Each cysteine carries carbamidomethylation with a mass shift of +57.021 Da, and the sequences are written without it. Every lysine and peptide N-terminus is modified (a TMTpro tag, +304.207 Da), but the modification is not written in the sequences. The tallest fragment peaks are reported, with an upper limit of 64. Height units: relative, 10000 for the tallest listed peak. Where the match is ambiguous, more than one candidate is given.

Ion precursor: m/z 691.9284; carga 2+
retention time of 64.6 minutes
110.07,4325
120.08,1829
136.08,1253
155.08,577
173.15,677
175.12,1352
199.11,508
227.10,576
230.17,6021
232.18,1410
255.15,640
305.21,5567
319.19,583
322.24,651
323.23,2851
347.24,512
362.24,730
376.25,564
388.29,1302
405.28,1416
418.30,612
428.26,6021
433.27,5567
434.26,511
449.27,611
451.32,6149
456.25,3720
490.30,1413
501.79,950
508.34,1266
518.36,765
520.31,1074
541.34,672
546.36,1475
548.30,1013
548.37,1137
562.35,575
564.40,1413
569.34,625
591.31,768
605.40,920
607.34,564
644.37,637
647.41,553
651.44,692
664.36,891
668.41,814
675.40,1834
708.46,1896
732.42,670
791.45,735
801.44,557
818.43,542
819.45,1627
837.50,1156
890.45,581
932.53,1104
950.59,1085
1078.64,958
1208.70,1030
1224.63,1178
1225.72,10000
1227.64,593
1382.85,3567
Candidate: QLEGSLK
Confidence in the match: confident, 99%
PTMs: only the fixed ones
Formula: C49[13C]14H109N11[15N]4O18
Monoisotopic mass: 1381.8426 Da
Error: -0.3 ppm
Intensity explained: 36%
Bonds covered: 6 of 6
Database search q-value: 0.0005
Protein match: Ribosomal biogenesis protein LAS1L (Las1l, A2BE28)
Location: 173-179
Observed mass: 1381.842 Da
Ions assigned:
451.32,y1
564.40,y2
651.44,y3
708.46,y4
837.50,y5
950.59,y6
433.27,b1
546.36,b2
675.40,b3
732.42,b4
819.45,b5
932.53,b6
801.44,b5-H2O
405.28,a1
518.36,a2
647.41,a3
791.45,a5
1382.85,p
305.21,tag ion

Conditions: The sample comes from Mus musculus. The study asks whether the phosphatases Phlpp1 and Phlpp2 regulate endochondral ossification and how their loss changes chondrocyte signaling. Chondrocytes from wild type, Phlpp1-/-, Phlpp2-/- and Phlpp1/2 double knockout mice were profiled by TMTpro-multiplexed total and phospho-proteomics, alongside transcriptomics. The sample: material: chondrocytes; extract: total protein (unenriched); fraction: 06. Enzymatic digestion was performed using trypsin. Instrument: Orbitrap Fusion Lumos.